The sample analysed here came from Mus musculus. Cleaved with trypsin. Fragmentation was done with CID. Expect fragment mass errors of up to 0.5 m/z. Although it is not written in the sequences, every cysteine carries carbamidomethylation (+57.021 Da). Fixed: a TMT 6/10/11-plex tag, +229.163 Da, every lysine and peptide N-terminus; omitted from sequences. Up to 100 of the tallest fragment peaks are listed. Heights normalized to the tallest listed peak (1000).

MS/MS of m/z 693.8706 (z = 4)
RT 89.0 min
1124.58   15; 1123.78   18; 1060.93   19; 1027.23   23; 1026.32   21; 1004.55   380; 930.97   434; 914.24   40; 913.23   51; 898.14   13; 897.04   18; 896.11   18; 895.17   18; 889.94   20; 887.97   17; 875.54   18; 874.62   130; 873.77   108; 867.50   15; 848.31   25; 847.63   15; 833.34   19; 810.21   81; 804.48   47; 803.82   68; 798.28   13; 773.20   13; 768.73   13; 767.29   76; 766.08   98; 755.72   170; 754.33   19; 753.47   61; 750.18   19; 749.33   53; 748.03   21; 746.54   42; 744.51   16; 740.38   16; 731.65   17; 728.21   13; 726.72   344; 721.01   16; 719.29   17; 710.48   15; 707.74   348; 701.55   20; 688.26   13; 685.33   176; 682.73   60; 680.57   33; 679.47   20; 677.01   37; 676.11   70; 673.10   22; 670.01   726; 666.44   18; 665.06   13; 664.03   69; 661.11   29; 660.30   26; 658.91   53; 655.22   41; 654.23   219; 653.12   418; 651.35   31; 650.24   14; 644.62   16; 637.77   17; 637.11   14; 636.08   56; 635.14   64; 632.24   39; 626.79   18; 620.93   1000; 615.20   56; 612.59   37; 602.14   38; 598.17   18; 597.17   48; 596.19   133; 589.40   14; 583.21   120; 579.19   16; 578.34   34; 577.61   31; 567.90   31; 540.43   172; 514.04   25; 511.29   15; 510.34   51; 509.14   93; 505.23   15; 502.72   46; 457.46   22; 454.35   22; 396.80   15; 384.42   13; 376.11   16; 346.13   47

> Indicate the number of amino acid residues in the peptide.
Peptide length = 22 residues.

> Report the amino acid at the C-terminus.
Arginine, written R.

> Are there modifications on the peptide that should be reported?
Nope.

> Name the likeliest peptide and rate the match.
{"LHIAQDINQENLQLFLGSYNGR": "99%"}

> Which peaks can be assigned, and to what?
y3	346.13
y4	509.14
y5	596.19
y5 13C	597.17
y6-H2O	635.14
y6	653.12
y6 13C	654.23
b11 2+	753.47
y13 2+	755.72
y7	766.08
b12 2+	810.21
b13 2+	873.77
y8	913.23
b14 2+	930.97
b15 2+	1004.55
y9	1026.32

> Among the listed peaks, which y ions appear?
y3, y4, y5, y6, y7, y8, y9 and y13.

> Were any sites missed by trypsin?
Count: 0.

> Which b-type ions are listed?
b11, b12, b13, b14 and b15.